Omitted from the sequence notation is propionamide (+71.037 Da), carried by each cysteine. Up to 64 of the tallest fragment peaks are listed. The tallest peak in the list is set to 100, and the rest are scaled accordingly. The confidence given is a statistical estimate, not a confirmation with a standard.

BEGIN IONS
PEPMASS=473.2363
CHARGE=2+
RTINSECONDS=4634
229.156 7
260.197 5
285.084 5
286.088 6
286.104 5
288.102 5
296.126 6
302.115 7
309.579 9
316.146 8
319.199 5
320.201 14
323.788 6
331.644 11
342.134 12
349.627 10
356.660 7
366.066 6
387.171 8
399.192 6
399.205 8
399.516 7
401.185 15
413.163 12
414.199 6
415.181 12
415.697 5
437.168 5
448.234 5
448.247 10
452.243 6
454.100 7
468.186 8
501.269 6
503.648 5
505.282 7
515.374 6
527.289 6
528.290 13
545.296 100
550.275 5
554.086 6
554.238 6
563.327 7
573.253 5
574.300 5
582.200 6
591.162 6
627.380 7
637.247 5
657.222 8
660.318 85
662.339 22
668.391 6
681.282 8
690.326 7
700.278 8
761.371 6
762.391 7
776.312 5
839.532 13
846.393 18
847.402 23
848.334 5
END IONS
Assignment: VWDPEATK (0.99)
PTMs: none | Formula: C43H64N10O14 | Error: -2.4 ppm | Bond coverage: 5 of 7
Peak identities: 319.199 is y3 | 448.234 is y4 | 545.296 is y5 | 660.318 is y6 | 846.393 is y7 | 401.185 is b3 | 527.289 is y5-H2O

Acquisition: Sample source (organism): Homo sapiens. Recorded for this sample: material: cerebral cortex; clinical group: chronic traumatic encephalopathy; extract: sarkosyl-insoluble fraction. Digested with trypsin. The instrument in this experiment was timsTOF Pro.